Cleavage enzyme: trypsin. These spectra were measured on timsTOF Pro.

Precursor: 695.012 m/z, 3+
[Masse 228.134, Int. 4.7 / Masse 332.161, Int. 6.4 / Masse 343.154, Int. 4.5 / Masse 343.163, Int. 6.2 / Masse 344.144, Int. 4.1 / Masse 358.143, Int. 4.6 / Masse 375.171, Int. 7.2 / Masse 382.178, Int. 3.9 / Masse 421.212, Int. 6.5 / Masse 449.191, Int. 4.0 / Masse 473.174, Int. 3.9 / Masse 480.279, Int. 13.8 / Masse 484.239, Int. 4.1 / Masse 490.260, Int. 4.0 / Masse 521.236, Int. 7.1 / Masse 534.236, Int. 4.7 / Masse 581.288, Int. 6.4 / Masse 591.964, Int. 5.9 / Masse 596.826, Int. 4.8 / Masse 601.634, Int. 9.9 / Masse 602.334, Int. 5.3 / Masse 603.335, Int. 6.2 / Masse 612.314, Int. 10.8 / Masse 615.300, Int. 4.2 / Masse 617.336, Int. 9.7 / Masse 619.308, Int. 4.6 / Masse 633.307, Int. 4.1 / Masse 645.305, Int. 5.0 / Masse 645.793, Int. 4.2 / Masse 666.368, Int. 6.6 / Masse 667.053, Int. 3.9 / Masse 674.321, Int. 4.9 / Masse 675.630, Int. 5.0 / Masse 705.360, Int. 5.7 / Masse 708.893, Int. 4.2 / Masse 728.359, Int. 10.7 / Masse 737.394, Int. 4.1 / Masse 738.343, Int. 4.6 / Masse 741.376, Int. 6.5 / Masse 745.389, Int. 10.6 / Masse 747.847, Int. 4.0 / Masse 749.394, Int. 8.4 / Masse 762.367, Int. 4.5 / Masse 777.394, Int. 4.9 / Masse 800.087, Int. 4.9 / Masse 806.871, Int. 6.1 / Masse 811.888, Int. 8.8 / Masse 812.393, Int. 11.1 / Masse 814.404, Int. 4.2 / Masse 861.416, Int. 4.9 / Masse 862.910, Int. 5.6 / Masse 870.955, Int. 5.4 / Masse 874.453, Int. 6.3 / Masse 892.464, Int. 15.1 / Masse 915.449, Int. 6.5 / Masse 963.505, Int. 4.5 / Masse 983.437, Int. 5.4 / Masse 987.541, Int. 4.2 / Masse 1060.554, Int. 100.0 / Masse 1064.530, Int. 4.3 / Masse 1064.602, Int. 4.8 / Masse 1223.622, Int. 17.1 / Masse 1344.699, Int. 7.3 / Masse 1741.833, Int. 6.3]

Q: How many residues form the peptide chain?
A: Length: 18 residues.

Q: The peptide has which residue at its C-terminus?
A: Lysine, K.

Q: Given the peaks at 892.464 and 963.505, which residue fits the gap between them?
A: The residue mass of alanine (A) is 71.037, which matches the gap of 71.041.

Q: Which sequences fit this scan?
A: DINLM[Oxidation]ASVYPAFQHLGYK
Est. probability: 99%

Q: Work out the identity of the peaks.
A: {"228.134": "int IN", "332.161": "int YPA", "343.163": "b3", "375.171": "int NLM[Oxidation]", "480.279": "y4", "612.314": "y10^2", "617.336": "y5", "674.321": "b6", "705.360": "y12^2", "728.359": "y6-NH3", "745.389": "y6", "814.404": "y14^2", "870.955": "y15^2", "892.464": "y7", "963.505": "y8", "1060.554": "y9", "1223.622": "y10"}

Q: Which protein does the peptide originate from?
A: Alpha-2-macroglobulin-like (LOC109049480, A0A9Q9X528, Cyprinus carpio), residues 419 to 436.